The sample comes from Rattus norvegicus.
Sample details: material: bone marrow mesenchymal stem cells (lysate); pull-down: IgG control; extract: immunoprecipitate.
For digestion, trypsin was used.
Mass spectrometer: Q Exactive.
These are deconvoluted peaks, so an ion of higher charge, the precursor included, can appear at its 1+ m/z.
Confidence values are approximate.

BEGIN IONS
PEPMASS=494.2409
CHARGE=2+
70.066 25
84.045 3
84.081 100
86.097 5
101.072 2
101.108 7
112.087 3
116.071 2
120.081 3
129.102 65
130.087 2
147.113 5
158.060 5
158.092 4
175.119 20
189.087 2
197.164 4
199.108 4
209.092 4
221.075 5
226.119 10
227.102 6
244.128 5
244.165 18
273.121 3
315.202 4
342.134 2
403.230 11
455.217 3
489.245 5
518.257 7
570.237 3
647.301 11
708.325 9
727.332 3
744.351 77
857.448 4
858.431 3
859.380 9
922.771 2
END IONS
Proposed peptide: KDPEDLDR, probability 99%
Molecular formula: C40H66N12O17; Monoisotopic mass: 986.4669 Da; Precursor error: +0.4 ppm; Intensity explained: 67%; Bonds covered: 6 of 7; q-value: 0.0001; Protein match: Nexilin (Nexn, Q9Z2J4); Protein positions: 171-178; Neutral mass: 986.467 Da
Fragment ions: 84.08 immonium K-NH3, 744.35 y6, 70.07 immonium P, 175.12 y1, 403.23 y3, 647.30 y5, 226.12 b2-H2O, 859.38 y7, 518.26 y4, 101.11 a1, 227.10 b2-NH3, 244.13 b2, 86.10 immonium L/I, 158.09 y1-NH3, 570.24 int(PEDLD), 727.33 y6-NH3, 84.05 immonium E-H2O, 455.22 int(PEDL), 112.09 immonium R-NH3, 273.12 y2-NH3